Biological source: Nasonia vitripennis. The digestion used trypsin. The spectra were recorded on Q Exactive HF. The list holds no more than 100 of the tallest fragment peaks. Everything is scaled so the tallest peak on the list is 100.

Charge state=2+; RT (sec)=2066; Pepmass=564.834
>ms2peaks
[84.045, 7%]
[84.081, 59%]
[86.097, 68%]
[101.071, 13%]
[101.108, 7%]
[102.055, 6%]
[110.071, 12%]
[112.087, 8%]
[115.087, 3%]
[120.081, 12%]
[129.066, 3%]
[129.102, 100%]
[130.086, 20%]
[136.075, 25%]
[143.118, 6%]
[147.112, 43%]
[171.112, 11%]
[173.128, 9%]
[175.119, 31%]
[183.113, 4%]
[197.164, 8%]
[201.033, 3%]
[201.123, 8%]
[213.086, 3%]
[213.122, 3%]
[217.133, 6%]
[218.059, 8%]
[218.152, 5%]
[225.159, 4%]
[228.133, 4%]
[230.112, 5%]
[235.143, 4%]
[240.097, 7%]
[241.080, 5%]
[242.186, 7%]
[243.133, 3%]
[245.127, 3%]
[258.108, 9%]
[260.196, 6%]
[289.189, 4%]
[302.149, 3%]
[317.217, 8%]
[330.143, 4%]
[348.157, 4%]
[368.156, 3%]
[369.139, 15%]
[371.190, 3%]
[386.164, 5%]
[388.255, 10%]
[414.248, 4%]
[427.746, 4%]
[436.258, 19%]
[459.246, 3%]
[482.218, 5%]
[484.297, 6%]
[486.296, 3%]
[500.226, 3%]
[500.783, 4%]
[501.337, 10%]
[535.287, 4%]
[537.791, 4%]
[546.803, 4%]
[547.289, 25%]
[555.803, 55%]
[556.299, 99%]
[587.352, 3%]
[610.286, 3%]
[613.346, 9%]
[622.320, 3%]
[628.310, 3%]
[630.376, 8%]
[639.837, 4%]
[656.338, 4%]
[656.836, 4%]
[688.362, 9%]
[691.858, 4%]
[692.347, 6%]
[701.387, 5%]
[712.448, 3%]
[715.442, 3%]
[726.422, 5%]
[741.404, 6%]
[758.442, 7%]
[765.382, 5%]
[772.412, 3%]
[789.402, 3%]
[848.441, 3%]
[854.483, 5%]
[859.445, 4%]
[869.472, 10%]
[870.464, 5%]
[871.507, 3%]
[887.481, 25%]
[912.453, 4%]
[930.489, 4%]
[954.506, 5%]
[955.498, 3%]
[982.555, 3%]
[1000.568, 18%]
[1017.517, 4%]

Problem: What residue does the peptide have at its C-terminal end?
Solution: K = lysine.

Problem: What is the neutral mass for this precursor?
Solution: With 1.00728 as the proton mass, (m/z − 1.00728) × 2 = 1127.653 Da.

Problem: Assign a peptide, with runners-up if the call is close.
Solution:
* KLEQEIAGLK, probability 0.99

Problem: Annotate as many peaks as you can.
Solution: y1 = 147.112 | y2 = 260.196 | y3 = 317.217 | y4 = 388.255 | y5 = 501.337 | y6 = 630.376 | y7 = 758.442 | y8 = 887.481 | y9 = 1000.568 | y9 2+ = 500.783 | b2 = 242.186 | b6 = 741.404 | b8 = 869.472 | b9 = 982.555 | y1-H2O = 129.102 | y1-NH3 = 130.086 | y6-NH3 = 613.346 | y8-NH3 = 870.464 | b2-NH3 = 225.159 | a1 = 101.108 | int(LEQ) = 371.190 | immonium E-H2O = 84.045 | immonium K-NH3 = 84.081 | immonium L/I = 86.097 | immonium Q = 101.071 | immonium E = 102.055

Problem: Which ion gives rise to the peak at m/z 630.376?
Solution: Peak m/z 630.376 -> y6: the last 6 residues (EIAGLK), charge 1+.